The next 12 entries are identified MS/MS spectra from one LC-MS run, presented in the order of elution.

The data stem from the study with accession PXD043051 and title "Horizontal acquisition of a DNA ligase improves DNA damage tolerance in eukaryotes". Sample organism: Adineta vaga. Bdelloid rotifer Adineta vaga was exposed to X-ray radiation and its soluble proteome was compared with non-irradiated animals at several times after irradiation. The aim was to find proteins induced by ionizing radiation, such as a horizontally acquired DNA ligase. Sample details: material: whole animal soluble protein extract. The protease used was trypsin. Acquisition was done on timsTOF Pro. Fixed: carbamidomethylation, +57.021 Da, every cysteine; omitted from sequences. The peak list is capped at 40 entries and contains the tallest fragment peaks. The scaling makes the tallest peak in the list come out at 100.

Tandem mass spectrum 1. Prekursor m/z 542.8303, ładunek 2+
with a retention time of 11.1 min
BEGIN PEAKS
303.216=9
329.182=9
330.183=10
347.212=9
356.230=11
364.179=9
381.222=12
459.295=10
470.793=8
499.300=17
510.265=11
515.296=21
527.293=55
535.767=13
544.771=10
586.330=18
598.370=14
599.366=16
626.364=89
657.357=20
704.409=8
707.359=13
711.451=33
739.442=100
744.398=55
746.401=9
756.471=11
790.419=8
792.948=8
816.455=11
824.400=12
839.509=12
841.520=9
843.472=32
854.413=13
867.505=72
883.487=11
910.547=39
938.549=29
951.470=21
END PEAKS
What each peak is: y3-NH3 329.182, b3-NH3 381.222, y4 459.295, a4 499.300, b4-NH3 510.265, b4 527.293, a5 598.370, b5 626.364, a6 711.451, b6 739.442, a7 839.509, b7 867.505, a8 910.547, b8 938.549
Peptide candidates:
- LRQEVLQAK - secure
PTMs: none
Elemental formula: C47H85N15O14
Theoretical neutral mass: 1083.6400 Da
Measured neutral mass: 1083.646 Da

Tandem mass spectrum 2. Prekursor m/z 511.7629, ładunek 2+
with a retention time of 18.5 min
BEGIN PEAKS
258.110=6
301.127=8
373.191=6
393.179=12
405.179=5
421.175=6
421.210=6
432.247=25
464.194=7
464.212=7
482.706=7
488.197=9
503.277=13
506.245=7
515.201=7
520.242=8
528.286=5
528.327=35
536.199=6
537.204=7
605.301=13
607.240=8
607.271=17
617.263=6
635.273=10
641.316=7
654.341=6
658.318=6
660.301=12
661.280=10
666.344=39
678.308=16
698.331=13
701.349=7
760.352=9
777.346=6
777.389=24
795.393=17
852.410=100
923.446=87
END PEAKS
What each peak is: internal AGE 258.110, internal AGEY 421.175, y4 432.247, y5 503.277, b5 520.242, y6 666.344, y7-H2O 777.389, y7 795.393, y8 852.410, y9 923.446
Peptide candidates:
- VAGEYADVAK - secure
PTMs: none
Elemental formula: C45H71N11O16
Theoretical neutral mass: 1021.5080 Da
Measured neutral mass: 1021.511 Da

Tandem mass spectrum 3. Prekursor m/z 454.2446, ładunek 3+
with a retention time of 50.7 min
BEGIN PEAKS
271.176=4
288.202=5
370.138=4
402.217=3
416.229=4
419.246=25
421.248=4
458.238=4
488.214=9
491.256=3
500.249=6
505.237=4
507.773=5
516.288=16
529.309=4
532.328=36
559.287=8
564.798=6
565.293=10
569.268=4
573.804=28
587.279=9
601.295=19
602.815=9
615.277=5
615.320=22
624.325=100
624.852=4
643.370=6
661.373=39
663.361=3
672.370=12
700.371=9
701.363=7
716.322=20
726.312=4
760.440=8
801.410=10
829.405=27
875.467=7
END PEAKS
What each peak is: y2-NH3 271.176, y2 288.202, y3-NH3 402.217, y3 419.246, internal TDRD 488.214, internal RDVE 500.249, y8-NH3++ 507.773, y8++ 516.288, y4 532.328, y9-H2O++ 564.798, y9-NH3++ 565.293, y9++ 573.804, b5 601.295, y10-H2O++ 615.320, y10++ 624.325, y5 661.373, a6 672.370, b6 700.371, y6 760.440, a7 801.410, b7 829.405, y7 875.467
Peptide candidates:
- LTDRDVELMLR - secure
PTMs: none
Elemental formula: C57H101N17O19S
Theoretical neutral mass: 1359.7180 Da
Measured neutral mass: 1359.712 Da

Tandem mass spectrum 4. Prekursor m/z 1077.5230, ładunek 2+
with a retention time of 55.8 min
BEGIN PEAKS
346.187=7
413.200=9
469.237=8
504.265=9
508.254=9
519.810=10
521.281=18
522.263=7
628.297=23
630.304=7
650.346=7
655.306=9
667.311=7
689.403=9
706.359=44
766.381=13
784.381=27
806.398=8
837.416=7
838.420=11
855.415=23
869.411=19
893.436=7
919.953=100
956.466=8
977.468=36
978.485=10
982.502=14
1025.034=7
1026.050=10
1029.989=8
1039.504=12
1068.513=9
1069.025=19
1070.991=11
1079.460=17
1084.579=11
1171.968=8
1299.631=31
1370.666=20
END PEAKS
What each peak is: y4 521.281, y6 706.359, y7 869.411, y8 982.502, parent-H2O++ 1068.513, y11 1299.631, y12 1370.666
Peptide candidates:
- SEDPQAGVATTDLYGQCTLK - probable
PTMs: only the fixed ones
Elemental formula: C90H144N24O35S
Theoretical neutral mass: 2152.9947 Da
Measured neutral mass: 2153.031 Da

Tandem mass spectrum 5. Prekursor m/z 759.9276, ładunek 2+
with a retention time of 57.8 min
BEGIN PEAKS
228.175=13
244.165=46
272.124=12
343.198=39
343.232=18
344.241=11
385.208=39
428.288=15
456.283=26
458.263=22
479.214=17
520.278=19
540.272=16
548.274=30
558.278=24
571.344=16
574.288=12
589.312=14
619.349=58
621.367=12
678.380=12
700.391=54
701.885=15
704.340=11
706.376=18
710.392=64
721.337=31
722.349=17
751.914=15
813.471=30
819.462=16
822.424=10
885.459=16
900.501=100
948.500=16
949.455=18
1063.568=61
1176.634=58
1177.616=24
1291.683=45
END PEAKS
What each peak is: y2 244.165, y3 343.232, y4 458.263, internal DLYS 479.214, internal KDLY 520.278, y5 571.344, y6 700.391, b7 819.462, b8 948.500, b10 1176.634
Peptide candidates:
- IKDLYSVEIDVPK - probable
PTMs: none
Elemental formula: C70H115N15O22
Theoretical neutral mass: 1517.8341 Da
Measured neutral mass: 1517.841 Da

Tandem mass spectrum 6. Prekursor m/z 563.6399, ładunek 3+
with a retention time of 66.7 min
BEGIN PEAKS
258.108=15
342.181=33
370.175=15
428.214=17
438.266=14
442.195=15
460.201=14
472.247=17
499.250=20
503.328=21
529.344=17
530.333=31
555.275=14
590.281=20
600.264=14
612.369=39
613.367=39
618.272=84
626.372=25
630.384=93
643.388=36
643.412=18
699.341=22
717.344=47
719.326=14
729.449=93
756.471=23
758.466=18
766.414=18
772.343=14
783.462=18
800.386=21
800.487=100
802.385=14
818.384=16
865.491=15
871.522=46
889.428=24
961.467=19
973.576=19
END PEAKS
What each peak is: internal QE 258.108, internal AVQE 428.214, internal SKDE 460.201, a6 590.281, b6-H2O 600.264, y5-H2O 612.369, b6 618.272, y5 630.384, b7-H2O 699.341, b7 717.344, y6 729.449, y7-NH3 783.462, b8-H2O 800.386, y7 800.487, b8 818.384, y8 871.522, b9 889.428
Peptide candidates:
- SASKDEVTAAVQELLK - probable
PTMs: none
Elemental formula: C72H125N19O27
Theoretical neutral mass: 1687.8992 Da
Measured neutral mass: 1687.898 Da

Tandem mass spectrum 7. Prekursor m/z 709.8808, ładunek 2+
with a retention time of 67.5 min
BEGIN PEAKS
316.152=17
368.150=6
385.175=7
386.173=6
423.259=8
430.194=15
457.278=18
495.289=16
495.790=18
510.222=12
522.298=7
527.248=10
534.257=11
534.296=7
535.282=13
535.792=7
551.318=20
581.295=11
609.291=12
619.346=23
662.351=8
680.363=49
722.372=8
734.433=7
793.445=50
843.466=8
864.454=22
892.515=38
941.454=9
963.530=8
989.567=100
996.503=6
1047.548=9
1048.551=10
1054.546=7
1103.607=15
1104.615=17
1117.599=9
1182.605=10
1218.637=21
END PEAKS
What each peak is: b3 316.152, y3 423.259, b4 430.194, y8++ 495.289, y8++ isotope 495.790, b5-NH3 510.222, b5 527.248, internal IEQY 534.257, y4-NH3 534.296, y4 551.318, b6-NH3 609.291, y5-H2O 662.351, y5 680.363, b7-NH3 722.372, y6 793.445, y7 892.515, y8 989.567, b9 996.503, y9 1103.607, y9 isotope 1104.615, y10 1218.637
Peptide candidates:
- SLDNPVIEQYLK - secure
PTMs: none
Elemental formula: C64H103N15O21
Theoretical neutral mass: 1417.7453 Da
Measured neutral mass: 1417.747 Da

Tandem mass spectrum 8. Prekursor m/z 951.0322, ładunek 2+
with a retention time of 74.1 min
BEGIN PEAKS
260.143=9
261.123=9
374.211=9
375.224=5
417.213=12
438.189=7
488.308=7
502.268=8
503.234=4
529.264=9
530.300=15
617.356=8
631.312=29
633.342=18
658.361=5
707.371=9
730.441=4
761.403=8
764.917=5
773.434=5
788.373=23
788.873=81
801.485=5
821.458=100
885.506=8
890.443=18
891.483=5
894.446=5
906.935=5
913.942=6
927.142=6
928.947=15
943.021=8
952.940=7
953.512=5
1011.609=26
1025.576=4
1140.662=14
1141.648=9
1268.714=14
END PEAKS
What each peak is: b2 260.143, internal PY 261.123, y3 375.224, y4 488.308, internal PYIQ 502.268, b4-NH3 503.234, y5 617.356, internal PYIQE 631.312, b5 633.342, b12++ 707.371, y6 730.441, b6 761.403, y14++ 821.458, y15++ 885.506, b7 890.443, y9 1011.609, y10 1140.662, y11 1268.714
Peptide candidates:
- MKPYIQEPLALELIDK - secure
PTMs: none
Elemental formula: C88H145N19O25S
Theoretical neutral mass: 1900.0380 Da
Measured neutral mass: 1900.050 Da

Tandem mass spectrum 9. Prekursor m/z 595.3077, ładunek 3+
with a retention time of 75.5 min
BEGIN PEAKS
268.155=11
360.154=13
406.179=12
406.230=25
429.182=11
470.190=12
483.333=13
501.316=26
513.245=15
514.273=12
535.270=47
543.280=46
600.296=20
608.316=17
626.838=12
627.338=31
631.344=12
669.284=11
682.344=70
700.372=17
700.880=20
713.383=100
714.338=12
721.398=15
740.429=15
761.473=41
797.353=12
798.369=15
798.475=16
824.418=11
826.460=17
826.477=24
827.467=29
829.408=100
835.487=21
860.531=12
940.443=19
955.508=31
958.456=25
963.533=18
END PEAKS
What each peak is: y4 406.230, y5 535.270, b5 543.280, y6 682.344, b7 713.383, a8 798.475, b8 826.460, y7 829.408, y8-H2O 940.443, b9 955.508, y8 958.456
Peptide candidates:
- KLADDLGLEFFETSAK - probable
PTMs: none
Elemental formula: C81H126N18O27
Theoretical neutral mass: 1782.9040 Da
Measured neutral mass: 1782.901 Da

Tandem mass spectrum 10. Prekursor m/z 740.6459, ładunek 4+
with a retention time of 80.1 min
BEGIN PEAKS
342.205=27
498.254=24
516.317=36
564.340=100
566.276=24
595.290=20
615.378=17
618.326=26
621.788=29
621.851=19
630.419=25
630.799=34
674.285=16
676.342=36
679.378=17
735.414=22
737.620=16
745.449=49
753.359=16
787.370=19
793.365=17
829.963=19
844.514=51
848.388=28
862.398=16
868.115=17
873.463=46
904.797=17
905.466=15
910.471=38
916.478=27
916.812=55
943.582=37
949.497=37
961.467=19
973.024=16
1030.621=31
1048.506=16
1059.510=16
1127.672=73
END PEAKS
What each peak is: b3 342.205, internal PSVVD 498.254, y10++ 564.340, b11++ 595.290, y11++ 621.851, y5 630.419, internal PDVHNL 676.342, y13++ 735.414, y6 745.449, y7 844.514, y24+++ 873.463, y25+++ 916.478, y25+++ isotope 916.812, y8 943.582, y26+++ 949.497, y9 1030.621, y10 1127.672
Peptide candidates:
- IVEPDVHNLGDISTLNDPSVVDELIKK - probable
PTMs: none
Elemental formula: C130H215N33O45
Theoretical neutral mass: 2958.5550 Da
Measured neutral mass: 2958.554 Da

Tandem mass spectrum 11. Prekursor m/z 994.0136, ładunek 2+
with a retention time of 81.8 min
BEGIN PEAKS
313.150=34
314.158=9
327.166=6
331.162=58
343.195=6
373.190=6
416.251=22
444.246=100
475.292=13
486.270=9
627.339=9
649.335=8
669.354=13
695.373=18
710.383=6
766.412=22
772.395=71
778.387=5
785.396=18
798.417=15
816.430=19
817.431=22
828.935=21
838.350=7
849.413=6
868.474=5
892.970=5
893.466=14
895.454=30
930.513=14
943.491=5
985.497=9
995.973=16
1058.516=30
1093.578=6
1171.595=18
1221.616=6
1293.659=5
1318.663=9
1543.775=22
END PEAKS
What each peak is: b3-H2O 313.150, b3 331.162, internal TQL 343.195, internal PQF 373.190, a4 416.251, b4 444.246, y5 475.292, internal LPQF 486.270, internal PQFLY 649.335, b6 669.354, y7 695.373, y8 766.412, y14++ 772.395, b7-H2O 798.417, b7 816.430, y15++ 828.935, y16++ 892.970, y9 895.454, y17++ 943.491, parent-NH3++ 985.497, y10 1058.516, y11 1171.595, b10 1221.616, y12 1318.663, y14 1543.775
Peptide candidates:
- TTQLPQFLYEAGYTLGGK - secure
PTMs: none
Elemental formula: C92H139N21O28
Theoretical neutral mass: 1986.0098 Da
Measured neutral mass: 1986.013 Da

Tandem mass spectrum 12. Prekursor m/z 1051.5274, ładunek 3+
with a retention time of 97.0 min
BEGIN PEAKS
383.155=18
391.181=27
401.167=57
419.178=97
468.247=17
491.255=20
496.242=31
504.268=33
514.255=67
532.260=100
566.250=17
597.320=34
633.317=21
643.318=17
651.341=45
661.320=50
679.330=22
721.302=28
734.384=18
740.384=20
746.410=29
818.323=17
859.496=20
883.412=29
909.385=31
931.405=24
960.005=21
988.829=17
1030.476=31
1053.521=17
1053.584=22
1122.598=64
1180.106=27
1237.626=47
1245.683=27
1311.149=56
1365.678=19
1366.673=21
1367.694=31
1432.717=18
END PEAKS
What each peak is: a4 391.181, b4-H2O 401.167, b4 419.178, a5 504.268, b5-H2O 514.255, b5 532.260, y5 597.320, b6-H2O 661.320, b6 679.330, y6 734.384, b8 909.385, y17++ 960.005, y26+++ 988.829, y20++ 1122.598, y21++ 1180.106, y22++ 1237.626, y23++ 1311.149, y12 1365.678, y12 isotope 1366.673, y24++ 1367.694
Peptide candidates:
- STTELFDDPDIDLVIITTSNDLHYSLSK - probable
PTMs: none
Elemental formula: C139H218N32O51
Theoretical neutral mass: 3151.5449 Da
Measured neutral mass: 3151.560 Da